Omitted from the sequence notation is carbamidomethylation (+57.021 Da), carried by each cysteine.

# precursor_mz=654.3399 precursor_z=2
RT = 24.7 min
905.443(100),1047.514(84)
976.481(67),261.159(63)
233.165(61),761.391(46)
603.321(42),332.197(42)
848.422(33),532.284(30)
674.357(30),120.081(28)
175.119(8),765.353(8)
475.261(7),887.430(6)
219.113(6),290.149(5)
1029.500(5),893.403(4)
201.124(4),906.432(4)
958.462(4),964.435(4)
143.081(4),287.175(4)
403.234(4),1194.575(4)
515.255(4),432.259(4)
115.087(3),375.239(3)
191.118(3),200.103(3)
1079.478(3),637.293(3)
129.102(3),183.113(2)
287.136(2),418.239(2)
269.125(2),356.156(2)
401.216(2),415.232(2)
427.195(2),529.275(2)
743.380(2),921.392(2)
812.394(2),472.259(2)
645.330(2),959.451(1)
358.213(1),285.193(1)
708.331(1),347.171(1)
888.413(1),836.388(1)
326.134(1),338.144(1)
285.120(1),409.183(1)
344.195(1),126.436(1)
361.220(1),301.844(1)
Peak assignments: int. AA-CO 115.087; F immonium 120.081; int. AA 143.081; y1 175.119; int. FA-CO 191.118; int. AAG 200.103; int. FA 219.113; a2 233.165; b2 261.159; int. AAGS 287.136; int. FAA 290.149; b3 332.197; y3-NH3 344.195; int. FAAG 347.171; y3 361.220; a4 375.239; y4-NH3 401.216; b4 403.234; y4 418.239; y5 475.261; y6-NH3 515.255; b6-H2O 529.275; y6 532.284; y7 603.321; precursor-H2O++ 645.330; y8 674.357; y9-H2O 743.380; y9 761.391; y10 848.422; y11-H2O 887.430; y11-NH3 888.413; y11 905.443; y12-H2O 958.462; y12-NH3 959.451; y12 976.481; y13-H2O 1029.500; y13 1047.514; y14 1194.575
Call: LFAAGSSAAGGGSVR (confident, 99%)
PTMs: none
Calculated mass: 1306.6630 Da
Mass error: +1.7 ppm
Matched intensity: 91%
Protein: PX domain-containing protein (SMACR_06654, A0A8S8ZP50)
Residues: 279-293
Taxon: Sordaria macrospora
Neutral mass: 1306.665 Da
Stretches of unproven order: S13-V14
Probable co-eluting peptide: EVDAGAGAGFEER (2+, m/z 654.30): y5 637.293; y6 708.331; y7 765.353; y8 836.388; y11 1079.478

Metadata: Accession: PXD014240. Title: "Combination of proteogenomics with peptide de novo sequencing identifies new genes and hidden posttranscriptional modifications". The origin of the sample is Sordaria macrospora. The protease used was trypsin.